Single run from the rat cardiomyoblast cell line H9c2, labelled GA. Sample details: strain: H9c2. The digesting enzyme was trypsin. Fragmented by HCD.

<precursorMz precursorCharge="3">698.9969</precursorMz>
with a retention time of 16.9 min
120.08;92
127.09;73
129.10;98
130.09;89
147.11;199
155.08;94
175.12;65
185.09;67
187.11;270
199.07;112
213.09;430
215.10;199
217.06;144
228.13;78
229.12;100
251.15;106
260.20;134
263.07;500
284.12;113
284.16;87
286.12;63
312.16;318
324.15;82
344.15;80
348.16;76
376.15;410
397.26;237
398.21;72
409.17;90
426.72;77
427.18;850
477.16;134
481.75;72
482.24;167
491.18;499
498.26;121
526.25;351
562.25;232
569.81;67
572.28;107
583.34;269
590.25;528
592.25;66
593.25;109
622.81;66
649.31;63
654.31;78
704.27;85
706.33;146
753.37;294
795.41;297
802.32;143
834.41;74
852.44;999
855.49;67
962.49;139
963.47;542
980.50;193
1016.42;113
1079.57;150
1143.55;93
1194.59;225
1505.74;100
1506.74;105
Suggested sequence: M(ox)DIDVPDVDVQGPDWHLK 0.99
Calculated monoisotopic mass: 2093.9728 Da
Mass error: -1.9 ppm
Intensity explained: 85%
Cleavages seen: 14 of 17
Observed mass: 2093.969 Da
Residues the ladder does not order: M1-D2, P6-D7, P13-D14
Annotated peaks:
y1: 147.11
y2: 260.20
y3: 397.26
y4: 583.34
y6: 795.41
y7: 852.44
y7^2: 426.72
y8: 980.50
y9: 1079.57
y10: 1194.59
y13: 1505.74
y13^2: 753.37
b2: 263.07
b3: 376.15
b4: 491.18
b5: 590.25
b7: 802.32
b9: 1016.42
y1-18: 129.10
y1-17: 130.09
y8-18: 962.49
y8-17: 963.47
y8-18^2: 481.75
y8-17^2: 482.24
b2-64: 199.07
b3-64: 312.16
b4-64: 427.18
b5-64: 526.25
a3: 348.16
a5: 562.25
internal GP-28: 127.09
internal GP: 155.08
internal PD-28: 185.09
internal DV-28: 187.11
internal PD: 213.09
internal DV: 215.10
internal VQ: 228.13
internal DI: 229.12
internal HL: 251.15
internal WH: 324.15
internal DID: 344.15
internal PDWHL: 649.31
internal PDVDVQ: 654.31
y13 13C: 1506.74